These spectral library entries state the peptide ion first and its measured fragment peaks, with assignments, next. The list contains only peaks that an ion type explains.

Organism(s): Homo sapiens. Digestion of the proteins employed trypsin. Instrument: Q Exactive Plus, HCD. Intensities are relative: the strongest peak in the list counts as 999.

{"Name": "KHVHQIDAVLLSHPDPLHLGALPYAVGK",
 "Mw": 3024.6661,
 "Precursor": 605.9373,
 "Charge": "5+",
 "moz": [110.07, 129.10, 136.08, 204.14, 242.15, 315.68, 465.25, 514.78, 563.33, 571.33, 602.54, 634.36, 668.40, 723.42, 725.91, 760.42, 774.43, 788.43, 845.96, 875.49, 951.02, 988.59],
 "y": [999, 533, 411, 237, 143, 117, 128, 145, 171, 169, 163, 485, 174, 129, 153, 189, 236, 134, 124, 362, 174, 155],
 "annotation": ["H immonium", "y1-H2O+", "Y immonium", "y2+", "int LGA", "b5++", "b8++", "b9++", "y11++", "b10++", "p-NH3^5", "y6+", "y13++", "y21+++", "y14++", "b21+++", "y15++", "b14++", "b15++", "y9+", "b17++", "y10+"]}
Confidence: 90%

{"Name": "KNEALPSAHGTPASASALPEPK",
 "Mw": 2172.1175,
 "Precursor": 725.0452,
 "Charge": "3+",
 "moz": [110.07, 129.10, 226.15, 244.17, 443.22, 470.26, 474.74, 503.26, 503.76, 534.29, 553.78, 556.31, 583.34, 681.35, 719.03, 787.39, 795.90, 809.40, 811.43, 852.43, 899.48, 901.48, 957.48, 965.98, 1023.01, 1067.57, 1106.54, 1168.63, 1225.62],
 "y": [491, 999, 125, 902, 160, 489, 267, 239, 243, 329, 484, 277, 189, 219, 342, 192, 181, 510, 235, 169, 183, 187, 218, 198, 438, 767, 213, 129, 281],
 "annotation": ["H immonium", "y1-H2O+", "y2-H2O+", "y2+", "b4+", "y4+", "b9++", "b10++", "b10++ iso1", "y11++", "b11++", "b5+", "y5+", "b14++", "p-H2O+++", "b17-NH3++", "b17++", "y17++", "b8+", "b18++", "y9+", "y19++", "y20-NH3++", "y20++", "y21++", "y11+", "b11+", "y12+", "y13+"]}
Confidence: 99%